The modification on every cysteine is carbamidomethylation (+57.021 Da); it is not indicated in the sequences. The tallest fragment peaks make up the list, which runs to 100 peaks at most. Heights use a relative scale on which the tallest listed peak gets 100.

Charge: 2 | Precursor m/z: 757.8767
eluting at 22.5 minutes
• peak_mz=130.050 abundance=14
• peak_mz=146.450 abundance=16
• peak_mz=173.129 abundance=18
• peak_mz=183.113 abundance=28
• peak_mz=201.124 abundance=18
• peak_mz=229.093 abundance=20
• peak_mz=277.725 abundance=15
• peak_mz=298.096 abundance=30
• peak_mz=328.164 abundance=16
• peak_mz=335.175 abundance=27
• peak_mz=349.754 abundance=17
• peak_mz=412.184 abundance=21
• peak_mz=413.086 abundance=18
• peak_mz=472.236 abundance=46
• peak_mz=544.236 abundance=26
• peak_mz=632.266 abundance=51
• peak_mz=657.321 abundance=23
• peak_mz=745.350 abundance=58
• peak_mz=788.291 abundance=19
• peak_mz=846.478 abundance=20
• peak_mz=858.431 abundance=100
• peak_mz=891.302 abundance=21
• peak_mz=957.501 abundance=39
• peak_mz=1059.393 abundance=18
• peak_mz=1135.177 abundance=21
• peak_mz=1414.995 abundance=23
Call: ISENNVIICHMGK, probability 0.99
Formula: C63H107N19O20S2; Matched intensity: 66%; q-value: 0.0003; Precursor neutral mass: 1513.739 Da; Cleavage: one end was not made by the enzyme
Fragment matches: a2 (173.129), b2-H2O (183.113), b2 (201.124), NN internal (229.093), CH internal (298.096), NNV internal (328.164), y3 (335.175), y4 (472.236), y5 (632.266), b6 (657.321), y6 (745.350), y7 (858.431), y8 (957.501)

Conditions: The peptides result from digestion with trypsin. Instrument for these spectra: Q Exactive.